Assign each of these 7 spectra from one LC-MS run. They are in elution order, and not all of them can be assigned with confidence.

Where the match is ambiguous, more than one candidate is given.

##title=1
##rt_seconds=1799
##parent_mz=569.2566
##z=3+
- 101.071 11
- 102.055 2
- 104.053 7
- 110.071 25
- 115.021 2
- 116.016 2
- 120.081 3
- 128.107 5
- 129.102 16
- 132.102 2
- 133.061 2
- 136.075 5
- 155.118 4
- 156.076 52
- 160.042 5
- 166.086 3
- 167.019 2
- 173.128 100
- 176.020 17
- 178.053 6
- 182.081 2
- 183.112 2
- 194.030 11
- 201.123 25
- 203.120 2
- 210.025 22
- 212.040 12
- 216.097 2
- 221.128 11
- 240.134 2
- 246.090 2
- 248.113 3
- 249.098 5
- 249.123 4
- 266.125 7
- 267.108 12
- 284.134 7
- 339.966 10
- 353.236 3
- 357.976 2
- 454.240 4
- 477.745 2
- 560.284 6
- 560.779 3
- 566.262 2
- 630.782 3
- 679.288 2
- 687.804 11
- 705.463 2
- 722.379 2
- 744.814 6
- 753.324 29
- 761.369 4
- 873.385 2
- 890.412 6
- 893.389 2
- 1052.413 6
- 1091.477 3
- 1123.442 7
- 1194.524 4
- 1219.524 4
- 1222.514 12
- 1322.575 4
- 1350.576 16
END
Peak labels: y1 (156.076); y2 (284.134); y4 (454.240); y9++ (566.262); y10++ (630.782); y11++ (687.804); y12++ (753.324); b2 (201.123); y2-H2O (266.125); y2-NH3 (267.108); y11-NH3++ (679.288); y12-NH3++ (744.814); b2-H2O (183.112); a2 (173.128); internal MN (246.090); immonium Q (101.071); immonium E (102.055); immonium M (104.053); immonium H (110.071); immonium Y (136.075)
Peptide call: TVMNENERYDAVQH
ID confidence: very strong
Alternative assignments: none
Calculated monoisotopic mass: 1704.7526 Da
Error: -2.7 ppm
Taxon: Homo sapiens

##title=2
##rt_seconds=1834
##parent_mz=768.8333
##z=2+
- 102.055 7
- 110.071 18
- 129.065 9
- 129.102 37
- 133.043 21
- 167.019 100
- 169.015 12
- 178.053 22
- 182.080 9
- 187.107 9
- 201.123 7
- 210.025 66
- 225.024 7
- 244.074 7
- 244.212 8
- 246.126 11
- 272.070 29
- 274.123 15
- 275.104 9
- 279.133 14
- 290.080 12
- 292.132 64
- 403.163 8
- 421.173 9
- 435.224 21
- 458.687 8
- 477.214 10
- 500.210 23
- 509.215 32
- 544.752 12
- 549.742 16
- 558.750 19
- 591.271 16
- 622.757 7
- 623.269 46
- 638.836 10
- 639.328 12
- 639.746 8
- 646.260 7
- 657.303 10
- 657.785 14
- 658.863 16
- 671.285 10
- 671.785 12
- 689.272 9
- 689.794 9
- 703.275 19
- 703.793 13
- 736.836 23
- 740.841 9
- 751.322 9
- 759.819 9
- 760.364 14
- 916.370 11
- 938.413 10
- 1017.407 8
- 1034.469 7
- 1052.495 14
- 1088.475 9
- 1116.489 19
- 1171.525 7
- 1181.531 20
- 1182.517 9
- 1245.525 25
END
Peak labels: y2 (292.132); y3 (421.173); y8 (1034.469); y9 (1171.525); b7 (916.370); b7++ (458.687); b8 (1017.407); b8++ (509.215); b9 (1116.489); b9++ (558.750); b10 (1245.525); b10++ (623.269); b11++ (703.275); y2-H2O (274.123); y3-H2O (403.163); b8-H2O++ (500.210); b9-CH4SO (1052.495); b9-H2O++ (549.742); b10-CH4SO (1181.531); parent-H2O++ (759.819); immonium E (102.055); immonium H (110.071); immonium C(cam) (133.043)
Peptide call: SMM[Oxidation]HRQETVEC[Carbamidomethyl]L
ID confidence: weak
Alternative assignments: SM[Oxidation]MHRQETVEC[Carbamidomethyl]L - very weak
The doubt is over which residue is modified.

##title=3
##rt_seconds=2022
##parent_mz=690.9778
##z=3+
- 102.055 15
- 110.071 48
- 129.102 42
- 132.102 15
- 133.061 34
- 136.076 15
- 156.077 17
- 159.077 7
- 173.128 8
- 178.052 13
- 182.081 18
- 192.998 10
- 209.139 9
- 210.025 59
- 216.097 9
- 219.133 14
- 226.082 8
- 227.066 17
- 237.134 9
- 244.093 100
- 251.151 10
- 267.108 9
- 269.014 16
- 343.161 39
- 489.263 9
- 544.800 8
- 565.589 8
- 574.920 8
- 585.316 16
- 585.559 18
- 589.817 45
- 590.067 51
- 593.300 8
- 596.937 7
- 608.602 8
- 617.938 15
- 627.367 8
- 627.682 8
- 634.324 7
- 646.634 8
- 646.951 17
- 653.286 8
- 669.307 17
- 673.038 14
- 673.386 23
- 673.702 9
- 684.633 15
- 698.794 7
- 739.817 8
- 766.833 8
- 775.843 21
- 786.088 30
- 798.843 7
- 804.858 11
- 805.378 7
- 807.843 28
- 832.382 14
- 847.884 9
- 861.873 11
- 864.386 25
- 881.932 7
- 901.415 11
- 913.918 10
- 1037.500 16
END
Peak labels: y1 (132.102); y2 (219.133); y13++ (807.843); y14++ (864.386); y15++ (913.918); b2 (244.093); b3 (343.161); b5 (593.300); b14++ (861.873); y13-CH4SO++ (775.843); y13-H2O++ (798.843); y14-CH4SO++ (832.382); b2-H2O (226.082); b2-NH3 (227.066); a2 (216.097); parent-CH4SO+++ (669.307); parent-H2O+++ (684.633); immonium E (102.055); immonium H (110.071)
Peptide call: DQVLHEDETTNRM[Oxidation]HESL selected as M+1
ID confidence: strong
Alternative assignments: none
Calculated monoisotopic mass: 2068.9120 Da
Taxon: Homo sapiens

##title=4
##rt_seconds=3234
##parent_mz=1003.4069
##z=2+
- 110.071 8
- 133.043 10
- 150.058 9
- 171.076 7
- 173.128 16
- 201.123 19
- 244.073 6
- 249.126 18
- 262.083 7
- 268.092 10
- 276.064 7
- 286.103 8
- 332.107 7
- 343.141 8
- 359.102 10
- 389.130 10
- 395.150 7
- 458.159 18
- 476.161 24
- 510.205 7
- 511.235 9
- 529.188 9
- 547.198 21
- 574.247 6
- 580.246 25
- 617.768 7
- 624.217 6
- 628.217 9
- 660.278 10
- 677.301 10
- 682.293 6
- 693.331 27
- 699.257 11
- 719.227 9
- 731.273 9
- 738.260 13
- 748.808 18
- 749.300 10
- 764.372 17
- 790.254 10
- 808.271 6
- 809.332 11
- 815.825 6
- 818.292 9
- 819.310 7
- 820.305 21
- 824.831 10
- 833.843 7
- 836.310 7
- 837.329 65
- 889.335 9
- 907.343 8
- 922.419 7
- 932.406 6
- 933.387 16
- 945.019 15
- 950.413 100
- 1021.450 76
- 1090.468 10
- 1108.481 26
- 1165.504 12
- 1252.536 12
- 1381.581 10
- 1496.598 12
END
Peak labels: y1 (150.058); y2 (249.126); y4 (510.205); b3 (395.150); b5 (624.217); b6 (738.260); b7 (837.329); b8 (950.413); b9 (1021.450); b9++ (511.235); b10 (1108.481); b11 (1165.504); b12 (1252.536); b13 (1381.581); b14 (1496.598); b14++ (748.808); b7-NH3 (820.305); b8-H2O (932.406); b8-NH3 (933.387); b10-H2O (1090.468); b11-H2O++ (574.247); b12-H2O++ (617.768); b13-H2O++ (682.293); a1 (133.043); a7 (809.332); a8 (922.419); internal TV-CO (173.128); internal TV (201.123); internal C[Carbamidomethyl]T-H2O (244.073); internal C[Carbamidomethyl]T (262.083); internal DC[Carbamidomethyl] (276.064); internal SED (332.107); internal GSED (389.130); internal PHNDNV (677.301); immonium H (110.071)
Peptide call: C[Carbamidomethyl]PHNDNVIASGSEDC[Carbamidomethyl]TVM
ID confidence: very strong
Alternative assignments: none
Calculated monoisotopic mass: 2004.7976 Da
Error: +0.8 ppm
Taxon: Homo sapiens

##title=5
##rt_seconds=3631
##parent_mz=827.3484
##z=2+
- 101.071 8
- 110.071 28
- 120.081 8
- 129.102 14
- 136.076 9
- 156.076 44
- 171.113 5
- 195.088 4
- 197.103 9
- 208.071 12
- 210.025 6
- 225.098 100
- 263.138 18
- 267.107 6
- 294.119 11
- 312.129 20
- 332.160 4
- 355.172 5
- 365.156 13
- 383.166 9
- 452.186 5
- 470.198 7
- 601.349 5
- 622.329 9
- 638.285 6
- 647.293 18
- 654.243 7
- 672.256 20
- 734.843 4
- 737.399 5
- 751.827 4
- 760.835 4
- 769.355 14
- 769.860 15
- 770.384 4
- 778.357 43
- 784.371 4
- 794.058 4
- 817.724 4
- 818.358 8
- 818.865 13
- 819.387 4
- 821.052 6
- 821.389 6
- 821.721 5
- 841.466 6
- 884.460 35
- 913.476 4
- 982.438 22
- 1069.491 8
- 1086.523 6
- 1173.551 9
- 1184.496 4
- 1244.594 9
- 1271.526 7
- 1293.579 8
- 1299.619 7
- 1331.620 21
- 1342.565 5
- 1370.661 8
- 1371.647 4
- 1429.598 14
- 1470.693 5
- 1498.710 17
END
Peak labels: y2 (263.138); y8 (982.438); y10 (1184.496); y11 (1271.526); y12 (1342.565); y13 (1429.598); b2 (225.098); b3 (312.129); b4 (383.166); b5 (470.198); b7 (672.256); y3-H3PO4 (332.160); y5-H3PO4 (601.349); y8-H3PO4 (884.460); y10-H3PO4 (1086.523); y11-H3PO4 (1173.551); y12-H3PO4 (1244.594); y13-H3PO4 (1331.620); y14-H3PO4++ (734.843); b3-H2O (294.119); b4-H2O (365.156); b5-H2O (452.186); b7-H2O (654.243); b13-H3PO4 (1293.579); b13-H3PO4++ (647.293); a2 (197.103); a4 (355.172); parent-H3PO4++ (778.357); immonium H (110.071); immonium F (120.081)
Peptide call: SHSASSDPADRLS[Phospho]PF
ID confidence: strong
Alternative assignments: none
Calculated monoisotopic mass: 1652.6832 Da
Error: -0.6 ppm
Taxon: Homo sapiens

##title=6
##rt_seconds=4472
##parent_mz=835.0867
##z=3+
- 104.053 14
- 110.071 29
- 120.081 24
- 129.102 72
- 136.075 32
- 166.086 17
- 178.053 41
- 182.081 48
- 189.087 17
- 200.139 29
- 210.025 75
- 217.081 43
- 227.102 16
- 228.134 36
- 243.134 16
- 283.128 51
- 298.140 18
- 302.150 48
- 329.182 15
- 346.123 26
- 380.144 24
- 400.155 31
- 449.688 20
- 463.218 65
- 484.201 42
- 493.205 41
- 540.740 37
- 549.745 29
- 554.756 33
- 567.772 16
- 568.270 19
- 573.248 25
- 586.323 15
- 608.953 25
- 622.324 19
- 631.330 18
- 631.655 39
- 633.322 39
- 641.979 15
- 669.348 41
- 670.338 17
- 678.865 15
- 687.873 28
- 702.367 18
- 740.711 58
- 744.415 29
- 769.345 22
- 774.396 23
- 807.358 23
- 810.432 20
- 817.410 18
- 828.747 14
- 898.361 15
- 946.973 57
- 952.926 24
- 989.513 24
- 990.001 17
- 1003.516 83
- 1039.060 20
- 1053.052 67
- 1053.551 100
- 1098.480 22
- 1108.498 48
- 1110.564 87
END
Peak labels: y1 (182.081); y2 (283.128); b7 (769.345); b15++ (810.432); b18++ (946.973); b19++ (1003.516); b20++ (1053.052); b21++ (1110.564); y3-H2O (380.144); parent-H2O+++ (828.747); internal AEP (298.140); internal AKE (329.182); immonium Y (136.075); b20++ isotope (1053.551)
Peptide call: GPEREAEPAKEARVVGSELVDTY selected as M+1
ID confidence: strong
Alternative assignments: none
Calculated monoisotopic mass: 2501.2398 Da
Taxon: Homo sapiens

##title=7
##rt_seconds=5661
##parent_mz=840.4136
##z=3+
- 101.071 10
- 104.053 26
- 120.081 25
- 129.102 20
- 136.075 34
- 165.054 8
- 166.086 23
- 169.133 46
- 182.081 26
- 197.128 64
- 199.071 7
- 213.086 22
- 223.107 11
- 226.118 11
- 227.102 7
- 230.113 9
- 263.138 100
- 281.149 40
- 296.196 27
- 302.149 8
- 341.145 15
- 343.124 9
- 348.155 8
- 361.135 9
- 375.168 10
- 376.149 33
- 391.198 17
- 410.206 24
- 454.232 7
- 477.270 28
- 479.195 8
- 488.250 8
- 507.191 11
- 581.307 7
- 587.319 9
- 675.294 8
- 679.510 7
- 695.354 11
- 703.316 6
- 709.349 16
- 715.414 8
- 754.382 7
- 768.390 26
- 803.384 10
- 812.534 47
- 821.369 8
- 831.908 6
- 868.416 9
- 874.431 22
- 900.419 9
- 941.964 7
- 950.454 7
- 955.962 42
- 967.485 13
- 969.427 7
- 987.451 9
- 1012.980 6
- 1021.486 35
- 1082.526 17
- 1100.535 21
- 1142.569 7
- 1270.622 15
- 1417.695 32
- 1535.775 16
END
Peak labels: y1 (182.081); y2 (281.149); y4 (477.270); y9 (1082.526); b7 (821.369); b13 (1535.775); b13++ (768.390); b15++ (874.431); b16++ (955.962); b17++ (1021.486); y2-H2O (263.138); b6-NH3 (675.294); internal PVV (296.196); internal PNY (375.168); internal PDY (376.149); internal NYI (391.198); internal PNYI (488.250); internal PDYM (507.191); internal PNYIV (587.319); immonium M (104.053); immonium Y (136.075)
Peptide call: TSKM[Oxidation]DLEKPNYIVPDYMPVVY selected as M+1
ID confidence: strong
Alternative assignments: none
Calculated monoisotopic mass: 2517.2171 Da
Taxon: Homo sapiens

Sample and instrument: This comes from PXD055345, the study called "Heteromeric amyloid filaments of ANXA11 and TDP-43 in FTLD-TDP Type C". Sample source (organism): Homo sapiens. The sample: material: prefrontal cortex, sarkosyl-insoluble filament extract; clinical group: FTLD-TDP type C; extract: sarkosyl-insoluble, chymotrypsin digest; fraction: 1. Protease for the digest: chymotrypsin. Fragmentation: HCD; instrument: Q Exactive Plus.